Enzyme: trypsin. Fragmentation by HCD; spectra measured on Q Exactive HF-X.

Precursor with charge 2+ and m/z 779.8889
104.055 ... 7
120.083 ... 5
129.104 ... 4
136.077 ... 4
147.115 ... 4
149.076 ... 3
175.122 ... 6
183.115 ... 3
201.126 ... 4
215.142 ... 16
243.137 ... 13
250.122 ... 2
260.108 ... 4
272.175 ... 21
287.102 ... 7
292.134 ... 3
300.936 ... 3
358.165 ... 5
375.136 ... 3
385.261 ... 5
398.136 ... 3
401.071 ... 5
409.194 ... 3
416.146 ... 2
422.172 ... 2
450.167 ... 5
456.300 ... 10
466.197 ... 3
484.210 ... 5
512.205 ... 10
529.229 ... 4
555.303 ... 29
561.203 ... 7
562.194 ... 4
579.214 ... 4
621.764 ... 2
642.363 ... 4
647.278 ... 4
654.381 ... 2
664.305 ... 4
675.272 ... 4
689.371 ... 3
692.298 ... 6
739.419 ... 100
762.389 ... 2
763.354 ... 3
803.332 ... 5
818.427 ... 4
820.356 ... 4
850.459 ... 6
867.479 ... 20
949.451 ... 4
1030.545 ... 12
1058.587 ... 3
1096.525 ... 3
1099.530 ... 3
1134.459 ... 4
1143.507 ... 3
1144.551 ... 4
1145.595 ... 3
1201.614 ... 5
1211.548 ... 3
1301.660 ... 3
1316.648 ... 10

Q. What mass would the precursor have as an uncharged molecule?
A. 1557.763 Da = 2 × (m/z − 1.00728).

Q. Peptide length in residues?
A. Residues: 14.

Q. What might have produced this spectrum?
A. IEDGNYQPGEALPR [0.99]

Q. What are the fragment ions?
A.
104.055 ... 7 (n/a)
120.083 ... 5 (n/a)
129.104 ... 4 (n/a)
136.077 ... 4 (Imm-Y)
147.115 ... 4 (n/a)
149.076 ... 3 (n/a)
175.122 ... 6 (y1)
183.115 ... 3 (n/a)
201.126 ... 4 (n/a)
215.142 ... 16 (a2)
243.137 ... 13 (b2)
250.122 ... 2 (n/a)
260.108 ... 4 (n/a)
272.175 ... 21 (y2)
287.102 ... 7 (DGN internal)
292.134 ... 3 (YQ internal)
300.936 ... 3 (n/a)
358.165 ... 5 (b3)
375.136 ... 3 (n/a)
385.261 ... 5 (y3)
398.136 ... 3 (n/a)
401.071 ... 5 (n/a)
409.194 ... 3 (n/a)
416.146 ... 2 (EDGN internal)
422.172 ... 2 (n/a)
450.167 ... 5 (DGNY internal)
456.300 ... 10 (y4)
466.197 ... 3 (n/a)
484.210 ... 5 (n/a)
512.205 ... 10 (b5-NH3)
529.229 ... 4 (b5)
555.303 ... 29 (n/a)
561.203 ... 7 (n/a)
562.194 ... 4 (n/a)
579.214 ... 4 (n/a)
621.764 ... 2 (n/a)
642.363 ... 4 (y6)
647.278 ... 4 (n/a)
654.381 ... 2 (n/a)
664.305 ... 4 (a6)
675.272 ... 4 (b6-NH3)
689.371 ... 3 (n/a)
692.298 ... 6 (b6)
739.419 ... 100 (y7)
762.389 ... 2 (n/a)
763.354 ... 3 (n/a)
803.332 ... 5 (b7-NH3)
818.427 ... 4 (n/a)
820.356 ... 4 (b7)
850.459 ... 6 (y8-NH3)
867.479 ... 20 (y8)
949.451 ... 4 (n/a)
1030.545 ... 12 (y9)
1058.587 ... 3 (n/a)
1096.525 ... 3 (n/a)
1099.530 ... 3 (n/a)
1134.459 ... 4 (n/a)
1143.507 ... 3 (n/a)
1144.551 ... 4 (n/a)
1145.595 ... 3 (n/a)
1201.614 ... 5 (y11)
1211.548 ... 3 (n/a)
1301.660 ... 3 (n/a)
1316.648 ... 10 (y12)